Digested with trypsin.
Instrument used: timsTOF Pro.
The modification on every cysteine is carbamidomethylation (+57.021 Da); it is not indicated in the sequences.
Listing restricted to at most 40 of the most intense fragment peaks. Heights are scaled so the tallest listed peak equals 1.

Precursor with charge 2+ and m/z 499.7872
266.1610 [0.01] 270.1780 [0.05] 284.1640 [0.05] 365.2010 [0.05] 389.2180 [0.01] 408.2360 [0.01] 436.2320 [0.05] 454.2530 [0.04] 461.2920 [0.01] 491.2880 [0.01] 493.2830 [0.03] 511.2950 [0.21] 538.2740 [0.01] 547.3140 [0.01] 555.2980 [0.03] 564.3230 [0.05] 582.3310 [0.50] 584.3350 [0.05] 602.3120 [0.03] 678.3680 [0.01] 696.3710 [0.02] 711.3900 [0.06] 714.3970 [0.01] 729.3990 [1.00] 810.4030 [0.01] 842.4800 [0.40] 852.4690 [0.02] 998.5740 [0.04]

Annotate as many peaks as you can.
| m/z | ion |
|---|---|
| 511.2950 | y5 |
| 582.3310 | y6 +A |
| 729.3990 | y7 +F |
| 365.2010 | y7^2 |
| 842.4800 | y8 +I |
| 270.1780 | b3 +GVI |
| 852.4690 | b9 |
| 266.1610 | y2-18 |
| 998.5740 | precursor |
| 389.2180 | internal-IFAG |

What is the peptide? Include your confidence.
GVIFAGGLHK
Chance of being right: 99%

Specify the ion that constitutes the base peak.
m/z 729.3990 is due to y7, that is, the last 7 residues (FAGGLHK), charge 1+.

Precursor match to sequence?
Error -11.1 ppm vs. calculated m/z 499.7927.

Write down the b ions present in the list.
b3 and b9.